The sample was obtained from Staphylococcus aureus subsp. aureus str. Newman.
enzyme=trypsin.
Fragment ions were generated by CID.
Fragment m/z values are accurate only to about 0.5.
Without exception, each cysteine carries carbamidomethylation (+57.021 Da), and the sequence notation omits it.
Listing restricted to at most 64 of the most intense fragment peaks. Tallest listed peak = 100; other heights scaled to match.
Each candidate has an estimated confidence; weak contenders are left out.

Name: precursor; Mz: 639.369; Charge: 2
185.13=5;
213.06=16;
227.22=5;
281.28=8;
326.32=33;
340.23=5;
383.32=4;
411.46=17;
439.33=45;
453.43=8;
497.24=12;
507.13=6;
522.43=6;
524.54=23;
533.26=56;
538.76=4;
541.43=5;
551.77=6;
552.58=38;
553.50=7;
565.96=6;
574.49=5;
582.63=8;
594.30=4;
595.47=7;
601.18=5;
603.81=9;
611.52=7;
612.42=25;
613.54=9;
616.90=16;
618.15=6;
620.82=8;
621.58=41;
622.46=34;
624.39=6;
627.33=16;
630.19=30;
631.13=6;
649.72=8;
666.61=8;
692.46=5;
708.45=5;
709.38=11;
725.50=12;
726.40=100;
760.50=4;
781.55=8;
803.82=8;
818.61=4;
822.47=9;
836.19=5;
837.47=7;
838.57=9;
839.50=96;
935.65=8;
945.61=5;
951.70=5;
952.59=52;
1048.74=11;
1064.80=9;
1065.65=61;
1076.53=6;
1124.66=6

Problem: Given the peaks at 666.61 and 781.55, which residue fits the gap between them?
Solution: Difference 114.94, in line with aspartate (D) (residue mass 115.03).

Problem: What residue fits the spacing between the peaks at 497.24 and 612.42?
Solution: Gap 115.18: aspartate (D), residue mass 115.03.

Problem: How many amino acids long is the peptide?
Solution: It contains 11 residues.

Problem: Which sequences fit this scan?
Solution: IVLLLNDNNNK(+8) - 99%

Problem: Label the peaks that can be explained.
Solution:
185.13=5 a2;
213.06=16 b2;
227.22=5 ?;
281.28=8 ?;
326.32=33 b3;
340.23=5 ?;
383.32=4 y3;
411.46=17 a4 or y7-H2O(2+);
439.33=45 b4;
453.43=8 ?;
497.24=12 y4;
507.13=6 ?;
522.43=6 ?;
524.54=23 y9-H2O(2+) or a5;
533.26=56 y9(2+);
538.76=4 ?;
541.43=5 ?;
551.77=6 ?;
552.58=38 b5;
553.50=7 b5+i;
565.96=6 ?;
574.49=5 ?;
582.63=8 ?;
594.30=4 y5-H2O;
595.47=7 ?;
601.18=5 ?;
603.81=9 ?;
611.52=7 ?;
612.42=25 y5;
613.54=9 y5+i;
616.90=16 ?;
618.15=6 ?;
620.82=8 ?;
621.58=41 ?;
622.46=34 ?;
624.39=6 ?;
627.33=16 ?;
630.19=30 precursor-H2O(2+);
631.13=6 ?;
649.72=8 ?;
666.61=8 b6;
692.46=5 ?;
708.45=5 y6-H2O;
709.38=11 y6-NH3;
725.50=12 ?;
726.40=100 y6;
760.50=4 ?;
781.55=8 b7;
803.82=8 ?;
818.61=4 ?;
822.47=9 y7-NH3;
836.19=5 ?;
837.47=7 ?;
838.57=9 ?;
839.50=96 y7;
935.65=8 ?;
945.61=5 ?;
951.70=5 ?;
952.59=52 y8;
1048.74=11 ?;
1064.80=9 ?;
1065.65=61 y9;
1076.53=6 ?;
1124.66=6 ?